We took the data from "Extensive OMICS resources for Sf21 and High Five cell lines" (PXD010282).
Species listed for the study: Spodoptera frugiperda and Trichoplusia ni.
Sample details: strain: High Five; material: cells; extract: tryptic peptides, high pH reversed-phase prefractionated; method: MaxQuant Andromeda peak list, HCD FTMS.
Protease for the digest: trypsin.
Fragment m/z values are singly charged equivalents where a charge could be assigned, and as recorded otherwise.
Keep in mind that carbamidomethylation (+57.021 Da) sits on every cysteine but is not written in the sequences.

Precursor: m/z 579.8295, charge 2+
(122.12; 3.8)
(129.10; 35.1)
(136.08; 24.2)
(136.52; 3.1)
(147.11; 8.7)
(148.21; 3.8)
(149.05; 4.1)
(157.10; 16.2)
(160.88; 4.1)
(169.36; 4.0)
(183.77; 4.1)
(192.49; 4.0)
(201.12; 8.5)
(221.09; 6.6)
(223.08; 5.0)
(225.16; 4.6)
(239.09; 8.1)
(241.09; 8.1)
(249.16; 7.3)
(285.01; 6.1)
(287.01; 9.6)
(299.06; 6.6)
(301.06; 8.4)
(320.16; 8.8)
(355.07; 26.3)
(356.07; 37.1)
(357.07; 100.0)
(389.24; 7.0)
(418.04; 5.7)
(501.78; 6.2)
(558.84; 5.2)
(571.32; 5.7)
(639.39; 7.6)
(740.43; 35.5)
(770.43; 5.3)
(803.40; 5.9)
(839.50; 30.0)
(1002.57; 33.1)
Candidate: (+43.01)-IYVTHLLEK
ID confidence: strong, 85%
Molecular formula: C54H87N13O15; Share of listed intensity explained: 45%; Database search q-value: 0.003; Neutral mass: 1157.644 Da
Annotation: 147.11 is y_1 +K; 389.24 is y_3 +LE; 639.39 is y_5 +HL; 740.43 is y_6 +T; 839.50 is y_7 +V; 1002.57 is y_8 +Y; 501.78 is y_8^2; 157.10 is b_1 +(+43.01)-I; 320.16 is b_2 +Y; 770.43 is b_6; 129.10 is a_1; 571.32 is p-17^2; 201.12 is int. VT; 136.08 is imm(Y)